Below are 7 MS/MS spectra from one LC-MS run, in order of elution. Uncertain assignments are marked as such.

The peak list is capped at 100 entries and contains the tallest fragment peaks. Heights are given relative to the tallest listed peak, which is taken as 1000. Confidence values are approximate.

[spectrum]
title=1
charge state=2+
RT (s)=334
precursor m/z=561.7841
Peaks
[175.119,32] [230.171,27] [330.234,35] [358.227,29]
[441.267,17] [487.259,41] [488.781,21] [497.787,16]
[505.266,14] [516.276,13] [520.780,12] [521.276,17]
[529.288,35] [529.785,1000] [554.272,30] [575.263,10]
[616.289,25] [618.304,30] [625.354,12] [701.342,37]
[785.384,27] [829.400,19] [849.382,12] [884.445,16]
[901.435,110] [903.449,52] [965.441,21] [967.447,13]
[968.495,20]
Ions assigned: 175.119 is y1; 230.171 is whole tag; 330.234 is a1; 358.227 is b1; 441.267 is b2-CH4SO; 487.259 is b2-H2O; 505.266 is b2; 529.785 is p-CH4SO++; 618.304 is y5; 625.354 is b4-CH4SO; 701.342 is y6-CH4SO; 785.384 is b5-CH4SO; 849.382 is b5
Candidate: (tmt)-QM(ox)PSC(cam)VR (prob. 90%)
Explained intensity: 75%
Bonds covered: 4 of 6
Measured neutral mass: 1121.554 Da
Order not shown by the fragments: P3-C5

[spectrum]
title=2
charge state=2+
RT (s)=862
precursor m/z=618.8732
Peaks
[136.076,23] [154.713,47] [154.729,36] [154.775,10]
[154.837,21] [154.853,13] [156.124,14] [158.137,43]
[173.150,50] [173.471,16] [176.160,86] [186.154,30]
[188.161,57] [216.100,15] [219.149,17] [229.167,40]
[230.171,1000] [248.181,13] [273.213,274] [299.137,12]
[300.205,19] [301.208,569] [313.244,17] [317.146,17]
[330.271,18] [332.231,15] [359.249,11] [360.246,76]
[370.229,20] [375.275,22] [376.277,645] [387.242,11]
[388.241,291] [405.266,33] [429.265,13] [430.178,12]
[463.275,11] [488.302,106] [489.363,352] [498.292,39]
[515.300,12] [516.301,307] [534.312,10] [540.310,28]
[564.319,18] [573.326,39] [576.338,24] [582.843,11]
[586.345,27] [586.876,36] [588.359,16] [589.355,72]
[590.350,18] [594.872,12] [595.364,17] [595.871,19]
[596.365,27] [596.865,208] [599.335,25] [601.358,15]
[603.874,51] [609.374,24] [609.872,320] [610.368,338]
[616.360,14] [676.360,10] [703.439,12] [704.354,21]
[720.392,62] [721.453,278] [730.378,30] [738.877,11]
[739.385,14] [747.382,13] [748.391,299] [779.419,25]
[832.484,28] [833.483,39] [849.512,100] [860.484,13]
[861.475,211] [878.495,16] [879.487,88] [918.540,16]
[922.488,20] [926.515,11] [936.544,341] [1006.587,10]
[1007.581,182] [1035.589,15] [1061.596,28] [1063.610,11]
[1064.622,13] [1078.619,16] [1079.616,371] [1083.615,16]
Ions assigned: 216.100 is int SQ; 230.171 is whole tag; 273.213 is a1; 299.137 is int SQT-H2O; 301.208 is b1; 317.146 is int SQT; 359.249 is y1-NH3; 360.246 is a2; 370.229 is b2-H2O; 376.277 is y1; 388.241 is b2; 488.302 is a3; 489.363 is y2; 498.292 is b3-H2O; 516.301 is b3; 599.335 is b4-H2O; 609.872 is p-H2O++; 610.368 is p-NH3++; 703.439 is y4-H2O; 720.392 is a5; 721.453 is y4; 730.378 is b5-H2O; 748.391 is b5; 832.484 is y5-NH3; 833.483 is a6; 849.512 is y5; 861.475 is b6; 918.540 is y6-H2O; 936.544 is y6
Candidate: (tmt)-ASQTMLK(tmt) (prob. 95%)
Explained intensity: 72%
Bonds covered: 5 of 6
Measured neutral mass: 1235.732 Da
Order not shown by the fragments: T4-M5

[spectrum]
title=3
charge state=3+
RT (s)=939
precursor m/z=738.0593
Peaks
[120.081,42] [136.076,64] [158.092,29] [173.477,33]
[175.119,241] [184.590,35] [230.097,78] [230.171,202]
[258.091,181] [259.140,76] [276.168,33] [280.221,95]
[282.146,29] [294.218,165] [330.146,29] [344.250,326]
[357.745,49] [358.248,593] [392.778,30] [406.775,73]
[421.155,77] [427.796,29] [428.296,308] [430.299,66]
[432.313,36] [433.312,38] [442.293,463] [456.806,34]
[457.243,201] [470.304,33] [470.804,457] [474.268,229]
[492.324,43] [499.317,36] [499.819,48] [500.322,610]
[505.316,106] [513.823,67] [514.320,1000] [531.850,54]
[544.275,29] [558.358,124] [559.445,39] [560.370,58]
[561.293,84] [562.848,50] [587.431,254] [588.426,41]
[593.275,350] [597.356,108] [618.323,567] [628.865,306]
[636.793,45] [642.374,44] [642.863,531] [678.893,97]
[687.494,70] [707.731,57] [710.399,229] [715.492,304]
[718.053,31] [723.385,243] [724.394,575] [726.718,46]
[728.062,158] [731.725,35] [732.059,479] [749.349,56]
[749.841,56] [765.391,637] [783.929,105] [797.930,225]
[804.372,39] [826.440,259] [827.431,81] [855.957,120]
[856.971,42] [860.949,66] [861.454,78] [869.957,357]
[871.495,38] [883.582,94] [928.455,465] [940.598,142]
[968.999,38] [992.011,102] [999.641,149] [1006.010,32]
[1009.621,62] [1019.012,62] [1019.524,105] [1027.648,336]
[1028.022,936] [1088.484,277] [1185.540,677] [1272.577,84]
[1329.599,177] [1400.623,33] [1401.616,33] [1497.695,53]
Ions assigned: 120.081 is immonium F; 136.076 is immonium Y; 158.092 is y1-NH3; 175.119 is y1; 230.097 is int PC(cam)-CO; 230.171 is whole tag; 258.091 is int PC(cam); 259.140 is y2-NH3; 276.168 is y2; 294.218 is b1++; 358.248 is b2++; 406.775 is b3++; 421.155 is int PC(cam)Y; 442.293 is b4++; 457.243 is y4-NH3; 470.804 is b5++; 474.268 is y4; 505.316 is b6-H2O++; 514.320 is b6++; 544.275 is y5-NH3; 562.848 is b7++; 587.431 is b1; 593.275 is y10++; 618.323 is y6; 636.793 is y11++; 642.863 is b8++; 687.494 is a2; 715.492 is b2; 724.394 is b9++; 732.059 is p-H2O+++; 749.349 is y14++; 765.391 is y7; 797.930 is b10++; 804.372 is y15-H2O++; 826.440 is b11++; 860.949 is b12-H2O++; 861.454 is b12-H2O++ M+1; 869.957 is b12++; 883.582 is b4; 928.455 is y8; 940.598 is b5; 968.999 is b14++; 1009.621 is b6-H2O; 1019.524 is b15++; 1088.484 is y9; 1185.540 is y10; 1272.577 is y11; 1329.599 is y12; 1400.623 is y13; 1401.616 is y13 M+1; 1497.695 is y14
Candidate: (tmt)-K(tmt)QPAGSPC(cam)YFGSPTTR (prob. 99%)
Explained intensity: 67%
Bonds covered: 14 of 15
Measured neutral mass: 2211.156 Da
Order not shown by the fragments: P13-T14

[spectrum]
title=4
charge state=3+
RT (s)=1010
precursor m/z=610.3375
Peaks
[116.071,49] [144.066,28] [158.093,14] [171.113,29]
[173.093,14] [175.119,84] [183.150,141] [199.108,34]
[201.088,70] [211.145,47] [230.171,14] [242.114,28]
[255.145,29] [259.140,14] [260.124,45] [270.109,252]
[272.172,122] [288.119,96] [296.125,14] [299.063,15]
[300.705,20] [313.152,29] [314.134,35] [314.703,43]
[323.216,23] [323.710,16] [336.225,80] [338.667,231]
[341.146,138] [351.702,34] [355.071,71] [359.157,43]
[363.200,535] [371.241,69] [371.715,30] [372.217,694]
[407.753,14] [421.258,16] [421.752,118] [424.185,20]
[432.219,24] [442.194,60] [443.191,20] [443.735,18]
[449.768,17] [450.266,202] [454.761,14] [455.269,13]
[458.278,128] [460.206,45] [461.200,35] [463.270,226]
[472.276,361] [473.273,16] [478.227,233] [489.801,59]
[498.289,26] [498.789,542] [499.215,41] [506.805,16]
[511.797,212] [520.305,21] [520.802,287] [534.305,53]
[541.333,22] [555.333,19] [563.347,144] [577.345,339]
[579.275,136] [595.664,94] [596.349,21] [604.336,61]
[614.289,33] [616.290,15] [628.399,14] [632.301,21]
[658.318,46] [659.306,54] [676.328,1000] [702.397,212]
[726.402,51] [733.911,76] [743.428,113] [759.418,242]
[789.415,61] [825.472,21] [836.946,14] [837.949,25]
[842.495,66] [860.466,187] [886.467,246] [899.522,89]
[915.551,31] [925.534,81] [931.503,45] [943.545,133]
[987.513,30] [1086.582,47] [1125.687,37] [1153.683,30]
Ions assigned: none
Candidate: no peptide assigned
Measured neutral mass: 1827.991 Da

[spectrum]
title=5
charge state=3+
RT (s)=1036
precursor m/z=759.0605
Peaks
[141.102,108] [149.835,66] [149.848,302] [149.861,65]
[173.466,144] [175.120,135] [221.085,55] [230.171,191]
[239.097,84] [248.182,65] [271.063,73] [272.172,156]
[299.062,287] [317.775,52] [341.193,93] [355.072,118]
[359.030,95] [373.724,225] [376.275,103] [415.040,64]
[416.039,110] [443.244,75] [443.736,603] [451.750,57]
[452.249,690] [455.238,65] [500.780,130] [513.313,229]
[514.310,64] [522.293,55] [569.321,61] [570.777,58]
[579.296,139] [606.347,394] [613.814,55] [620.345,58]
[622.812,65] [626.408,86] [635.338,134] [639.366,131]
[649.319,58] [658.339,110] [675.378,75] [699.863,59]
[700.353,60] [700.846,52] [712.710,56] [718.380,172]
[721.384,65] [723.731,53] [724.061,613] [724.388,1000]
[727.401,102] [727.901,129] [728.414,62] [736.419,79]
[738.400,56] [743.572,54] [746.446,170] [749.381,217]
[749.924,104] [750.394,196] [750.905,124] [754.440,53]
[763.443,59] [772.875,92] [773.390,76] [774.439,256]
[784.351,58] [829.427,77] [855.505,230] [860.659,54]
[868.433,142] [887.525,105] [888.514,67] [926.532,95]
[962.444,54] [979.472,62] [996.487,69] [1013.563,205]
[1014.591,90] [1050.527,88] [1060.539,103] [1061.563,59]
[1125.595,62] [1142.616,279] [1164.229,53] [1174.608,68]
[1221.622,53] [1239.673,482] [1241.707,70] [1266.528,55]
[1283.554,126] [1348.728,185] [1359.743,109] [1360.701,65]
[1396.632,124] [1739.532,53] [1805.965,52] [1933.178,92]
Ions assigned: none
Candidate: no peptide assigned
Measured neutral mass: 2274.160 Da

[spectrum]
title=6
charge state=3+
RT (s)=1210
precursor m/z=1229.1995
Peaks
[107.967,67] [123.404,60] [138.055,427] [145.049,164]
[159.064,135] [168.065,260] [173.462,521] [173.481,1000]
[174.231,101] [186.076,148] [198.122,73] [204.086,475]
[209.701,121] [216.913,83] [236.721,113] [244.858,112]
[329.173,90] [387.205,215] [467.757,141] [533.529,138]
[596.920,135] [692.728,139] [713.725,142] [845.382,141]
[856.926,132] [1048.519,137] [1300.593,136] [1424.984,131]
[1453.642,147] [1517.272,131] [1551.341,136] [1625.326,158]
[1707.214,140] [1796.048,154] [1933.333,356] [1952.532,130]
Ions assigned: none
Candidate: none found
Measured neutral mass: 3684.577 Da

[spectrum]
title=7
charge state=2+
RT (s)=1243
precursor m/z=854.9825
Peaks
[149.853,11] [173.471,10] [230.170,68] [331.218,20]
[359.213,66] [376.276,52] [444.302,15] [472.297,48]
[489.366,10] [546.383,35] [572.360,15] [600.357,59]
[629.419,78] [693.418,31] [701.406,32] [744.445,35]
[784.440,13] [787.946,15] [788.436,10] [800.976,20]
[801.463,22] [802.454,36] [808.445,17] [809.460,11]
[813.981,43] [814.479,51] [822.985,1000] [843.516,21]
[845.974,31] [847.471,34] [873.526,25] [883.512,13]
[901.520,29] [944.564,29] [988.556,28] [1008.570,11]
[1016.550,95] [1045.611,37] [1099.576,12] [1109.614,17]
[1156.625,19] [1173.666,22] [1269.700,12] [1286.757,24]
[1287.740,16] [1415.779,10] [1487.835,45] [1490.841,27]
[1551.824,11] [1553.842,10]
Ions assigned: 230.170 is whole tag; 331.218 is a1; 359.213 is b1; 376.276 is y1; 444.302 is a2; 472.297 is b2; 489.366 is y2; 546.383 is y3; 572.360 is a3; 600.357 is b3; 629.419 is y4-CH4SO; 693.418 is y4; 701.406 is b4; 744.445 is y5-CH4SO; 784.440 is b5-H2O; 802.454 is b5; 808.445 is y5; 822.985 is p-CH4SO++; 843.516 is y6-CH4SO; 845.974 is p-H2O++; 873.526 is a6; 883.512 is b6-H2O; 901.520 is b6; 944.564 is y7-CH4SO; 988.556 is a7; 1008.570 is y7; 1016.550 is b7; 1045.611 is y8-CH4SO; 1109.614 is y8; 1173.666 is y9-CH4SO; 1269.700 is b10-CH4SO; 1286.757 is y10-CH4SO
Candidate: (tmt)-ELQTTVDM(ox)GLK(tmt) (prob. 99%)
Explained intensity: 84%
Bonds covered: 10 of 10
Measured neutral mass: 1707.950 Da
Order not shown by the fragments: none

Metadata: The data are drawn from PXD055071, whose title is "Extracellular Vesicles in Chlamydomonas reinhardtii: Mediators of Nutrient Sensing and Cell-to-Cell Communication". Organism(s): Chlamydomonas reinhardtii. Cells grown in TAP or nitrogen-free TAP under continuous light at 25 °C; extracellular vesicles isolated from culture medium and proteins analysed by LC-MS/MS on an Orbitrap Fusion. Recorded for this sample: material: extracellular vesicles from culture medium. Proteins were proteolysed with trypsin. Mass spectrometer: Orbitrap Fusion. Fragmentation method: HCD.